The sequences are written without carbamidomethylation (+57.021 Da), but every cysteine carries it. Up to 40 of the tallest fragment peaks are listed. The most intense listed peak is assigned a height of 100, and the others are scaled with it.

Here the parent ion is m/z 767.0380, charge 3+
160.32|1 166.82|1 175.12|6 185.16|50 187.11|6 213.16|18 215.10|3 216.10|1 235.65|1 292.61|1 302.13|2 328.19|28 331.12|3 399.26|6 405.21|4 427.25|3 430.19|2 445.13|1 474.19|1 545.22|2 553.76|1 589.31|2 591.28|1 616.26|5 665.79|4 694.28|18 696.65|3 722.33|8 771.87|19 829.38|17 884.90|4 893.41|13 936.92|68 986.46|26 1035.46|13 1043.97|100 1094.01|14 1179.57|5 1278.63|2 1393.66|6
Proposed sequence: LVDVSQDVIVREHDCETER
Est. probability: 0.99
Competing matches: none in contention
Calculated monoisotopic mass: 2298.0910 Da
Error: +0.5 ppm
Bond coverage: 12 of 18
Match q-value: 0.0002
Assignments: 175.12 y_1, 405.21 y_3, 694.28 y_5, 616.26 y_9²⁺, 665.79 y_10²⁺, 722.33 y_11²⁺, 771.87 y_12²⁺, 829.38 y_13²⁺, 893.41 y_14²⁺, 936.92 y_15²⁺, 986.46 y_16²⁺, 1043.97 y_17²⁺, 213.16 b_2, 328.19 b_3, 427.25 b_4, 884.90 y_14-NH3²⁺, 1035.46 y_17-NH3²⁺, 185.16 a_2, 399.26 a_4, 187.11 internal-VS, 215.10 internal-VD, 216.10 internal-SQ, 302.13 internal-DVS, 331.12 internal-SQD, 430.19 internal-DVSQ

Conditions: organism=Mycolicibacterium smegmatis. Sample conditions: material: cells; genotype: CarD-FLAG; treatment: anhydrotetracycline induction; dose: 1 ng/mL anhydrotetracycline; time: exponential phase (6 h); medium: Middlebrook 7H9 with 0.2% glycerol and 0.05% Tween 80; extract: anti-FLAG immunoprecipitation eluate. Digestion protease: trypsin. Instrument = Orbitrap Fusion Lumos; fragmentation = HCD.